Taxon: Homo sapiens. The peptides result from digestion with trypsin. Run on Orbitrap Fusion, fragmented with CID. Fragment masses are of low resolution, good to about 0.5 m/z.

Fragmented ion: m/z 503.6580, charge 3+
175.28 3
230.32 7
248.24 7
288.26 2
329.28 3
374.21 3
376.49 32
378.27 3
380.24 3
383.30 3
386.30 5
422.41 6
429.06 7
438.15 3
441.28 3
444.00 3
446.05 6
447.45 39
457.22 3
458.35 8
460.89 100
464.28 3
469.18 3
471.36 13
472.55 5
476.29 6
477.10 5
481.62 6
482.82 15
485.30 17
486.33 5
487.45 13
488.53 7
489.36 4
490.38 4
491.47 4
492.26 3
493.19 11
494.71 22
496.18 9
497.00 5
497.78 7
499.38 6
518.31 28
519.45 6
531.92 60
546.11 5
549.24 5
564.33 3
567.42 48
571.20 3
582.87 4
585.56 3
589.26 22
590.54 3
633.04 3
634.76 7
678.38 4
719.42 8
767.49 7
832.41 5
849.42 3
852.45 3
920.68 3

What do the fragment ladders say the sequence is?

The precursor sits at m/z 503.6580 with charge 3+, so the neutral mass is 1507.952 Da.

y series | from C-terminus | start H2O + H+ (19.018):
y1 376.49: +357.47 = K(+229.16)
y2 447.45: +70.96 = A
y3 518.31: +70.86 = A
y4 589.26: +70.95 = A
Difference between MH+ and the last y ion: 919.70 = a gap, not read here

Starting from a proton (1.007), the b series reads from the N-terminus:
b1 329.28: +328.27 = V with the terminal +229.16
b2 386.30: +57.02 = G
b3 499.38: +113.08 = L/I
b? 920.68: +421.30 = a gap, not read here

These steps get as far as [TMT6plex]-VGL<gap 421.30>AAAK[TMT6plex], leaving the gaps open. L is written for L/I.

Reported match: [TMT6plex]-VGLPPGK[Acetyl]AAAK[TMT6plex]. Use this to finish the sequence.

The gap of 421.30 is PPGK[Acetyl], calculated 421.233.
Its calculated mass is 1507.949 Da, and the precursor gives 1507.952.

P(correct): 99%
Peak assignments: b7(2+) (460.89); b9(2+) (531.92); b10(2+) (567.42); y2 (447.45); y1 (376.49); y3 (518.31); y4 (589.26); a3 (471.36); b8-H2O(2+) (487.45); b8(2+) (496.18); b3 (499.38); y3+i (519.45); b2 (386.30); y5(2+) (380.24); b7 (920.68); b1 (329.28)